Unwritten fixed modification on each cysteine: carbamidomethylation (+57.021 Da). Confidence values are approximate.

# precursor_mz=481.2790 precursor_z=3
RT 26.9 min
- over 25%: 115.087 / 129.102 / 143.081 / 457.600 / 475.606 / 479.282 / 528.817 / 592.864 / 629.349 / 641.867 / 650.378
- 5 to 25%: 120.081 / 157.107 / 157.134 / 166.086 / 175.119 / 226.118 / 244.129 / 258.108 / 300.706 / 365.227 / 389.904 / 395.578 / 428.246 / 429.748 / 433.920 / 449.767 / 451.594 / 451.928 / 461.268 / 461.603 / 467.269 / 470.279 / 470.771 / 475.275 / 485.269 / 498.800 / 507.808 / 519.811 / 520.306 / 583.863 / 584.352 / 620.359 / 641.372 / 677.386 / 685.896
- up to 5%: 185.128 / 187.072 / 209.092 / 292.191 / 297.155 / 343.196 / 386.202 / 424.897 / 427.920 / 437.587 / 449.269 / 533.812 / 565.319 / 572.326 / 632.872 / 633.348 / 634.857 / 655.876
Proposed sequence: AADKVVEEIRRR
Confidence: 99%
Not ruled out: none close
PTMs: none | Chemical formula: C60H108N22O19 | Mass error: -0.7 ppm | Source protein: Peroxisomal multifunctional enzyme type 2 (HSD17B4, P51659) | Protein positions: 54-65 | Organism: Homo sapiens | Neutral mass: 1440.815 Da | Residues the ladder does not order: I9-R11
Fragment assignments:
* 115.087 = a2
* 143.081 = b2
* 157.107 = y1-H2O
* 175.119 = y1
* 187.072 = int(AD)
* 244.129 = int(DK)
* 258.108 = b3
* 292.191 = y4-NH3²⁺
* 300.706 = y4²⁺
* 343.196 = int(DKV)
* 365.227 = y5²⁺
* 386.202 = b4
* 395.578 = y9³⁺
* 429.748 = y6²⁺
* 433.920 = y10³⁺
* 457.600 = y11³⁺
* 470.279 = y7-H2O²⁺
* 470.771 = y7-NH3²⁺
* 475.275 = parent-H2O³⁺
* 475.606 = parent-NH3³⁺
* 479.282 = y7²⁺
* 485.269 = b5
* 519.811 = y8-H2O²⁺
* 520.306 = y8-NH3²⁺
* 528.817 = y8²⁺
* 583.863 = y9-H2O²⁺
* 592.864 = y9²⁺
* 641.372 = y10-H2O²⁺
* 641.867 = y10-NH3²⁺
* 650.378 = y10²⁺
* 677.386 = y11-NH3²⁺
* 685.896 = y11²⁺

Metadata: The sample was prepared from Homo sapiens. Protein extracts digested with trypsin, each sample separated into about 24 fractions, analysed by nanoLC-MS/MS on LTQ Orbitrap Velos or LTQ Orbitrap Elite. Note that fragmentation was by HCD.